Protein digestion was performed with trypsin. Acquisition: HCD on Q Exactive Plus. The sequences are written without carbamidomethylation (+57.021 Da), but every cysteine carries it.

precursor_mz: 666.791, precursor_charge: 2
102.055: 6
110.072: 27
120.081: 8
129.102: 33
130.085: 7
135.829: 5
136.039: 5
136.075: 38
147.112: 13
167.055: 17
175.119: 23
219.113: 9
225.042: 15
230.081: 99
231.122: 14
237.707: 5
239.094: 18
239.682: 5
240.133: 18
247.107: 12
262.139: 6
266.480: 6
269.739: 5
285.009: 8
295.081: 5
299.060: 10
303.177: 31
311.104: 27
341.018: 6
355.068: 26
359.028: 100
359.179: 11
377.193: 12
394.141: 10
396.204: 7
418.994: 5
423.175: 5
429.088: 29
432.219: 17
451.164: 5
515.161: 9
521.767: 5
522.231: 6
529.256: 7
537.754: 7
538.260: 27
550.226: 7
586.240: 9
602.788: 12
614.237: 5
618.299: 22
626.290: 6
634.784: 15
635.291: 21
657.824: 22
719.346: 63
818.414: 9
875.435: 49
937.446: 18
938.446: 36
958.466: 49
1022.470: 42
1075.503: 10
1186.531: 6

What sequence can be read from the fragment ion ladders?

For precursor m/z 666.791 and charge 2+: neutral mass 1331.567 Da.

y ladder as read from the C-terminus, with water plus a proton (19.018) as the base:
y1 175.119: +156.101 = R
y2 303.177: +128.058 = Q
y3 432.219: +129.042 = E
y4 618.299: +186.080 = W
y5 719.346: +101.047 = T
y6 818.414: +99.068 = V
y7 875.435: +57.021 = G
y8 1022.470: +147.035 = M(+15.99)
Mass difference, last y ion to MH+: 310.10 = a gap consistent with M(+15.99) + Y

From a start of one proton (1.007), the b ions read from the N-terminal end:
b2 311.104: +310.097 = a gap consistent with M(+15.99) + Y
b4 515.161: +204.057 = a gap consistent with G + M(+15.99)

From these steps alone: [gap 310.097]M(+15.99)GVTWEQR.

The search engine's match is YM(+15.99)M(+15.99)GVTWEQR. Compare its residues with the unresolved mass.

Gap 310.097 -> YM(+15.99) (310.099)
Peptide mass: 1331.564 Da (calculated).

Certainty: 99%
Fragment matches:
ion	m/z
y1	175.119
y2	303.177
y3	432.219
y4	618.299
y5	719.346
y6	818.414
y7	875.435
y8	1022.470
b2	311.104
b4	515.161
y8-CH4SO	958.466
b2-CH4SO	247.107
b3-CH4SO	394.141
b4-CH4SO	451.164
Imm-E	102.055
Imm-Y	136.075